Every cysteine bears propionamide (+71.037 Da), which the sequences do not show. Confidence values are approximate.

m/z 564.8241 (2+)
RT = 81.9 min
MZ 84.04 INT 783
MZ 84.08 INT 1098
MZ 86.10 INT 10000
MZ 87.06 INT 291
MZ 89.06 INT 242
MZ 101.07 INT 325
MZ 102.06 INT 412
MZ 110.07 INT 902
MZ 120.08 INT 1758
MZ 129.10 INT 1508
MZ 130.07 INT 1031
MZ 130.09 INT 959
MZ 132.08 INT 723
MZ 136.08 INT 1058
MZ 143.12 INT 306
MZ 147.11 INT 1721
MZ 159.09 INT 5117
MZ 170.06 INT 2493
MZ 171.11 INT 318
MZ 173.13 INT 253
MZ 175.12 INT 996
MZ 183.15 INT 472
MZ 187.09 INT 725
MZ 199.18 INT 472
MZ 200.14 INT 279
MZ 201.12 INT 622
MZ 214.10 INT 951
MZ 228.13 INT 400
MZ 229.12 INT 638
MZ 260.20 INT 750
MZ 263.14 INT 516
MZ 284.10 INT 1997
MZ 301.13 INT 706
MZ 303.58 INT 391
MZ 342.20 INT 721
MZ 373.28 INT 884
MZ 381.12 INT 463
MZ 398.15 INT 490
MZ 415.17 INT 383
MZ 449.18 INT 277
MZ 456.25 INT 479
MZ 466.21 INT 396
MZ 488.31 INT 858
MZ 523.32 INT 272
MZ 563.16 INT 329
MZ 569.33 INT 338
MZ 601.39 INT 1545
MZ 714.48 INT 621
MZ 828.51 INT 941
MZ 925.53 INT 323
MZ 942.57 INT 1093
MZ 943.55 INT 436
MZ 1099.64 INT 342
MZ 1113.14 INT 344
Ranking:
1. WNNILDLLK [99%]
Molecular formula: C53H85N13O14 | Error: -0.2 ppm | Explained intensity: 65% | Protein match: Small ribosomal subunit protein mS39 (PTCD3, Q2KI62) | Residues the ladder does not order: none
Fragment ions:
147.11 y1
260.20 y2
373.28 y3
488.31 y4
601.39 y5
714.48 y6
828.51 y7
942.57 y8
301.13 b2
415.17 b3
129.10 y1-H2O
130.09 y1-NH3
925.53 y8-NH3
284.10 b2-NH3
398.15 b3-NH3
200.14 int. NI-CO
201.12 int. LD-CO
228.13 int. NI
229.12 int. LD
342.20 int. ILD
456.25 int. NILD
84.08 imm. K-NH3
86.10 imm. L/I
87.06 imm. N
159.09 imm. W

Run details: Species of origin: Bos taurus. Conditions of this sample: strain: German Holstein; material: kidney cortex and medulla; medium: total mixed ration, 15% crude protein. For digestion, trypsin was used. Mass spectrometer used: Q Exactive HF.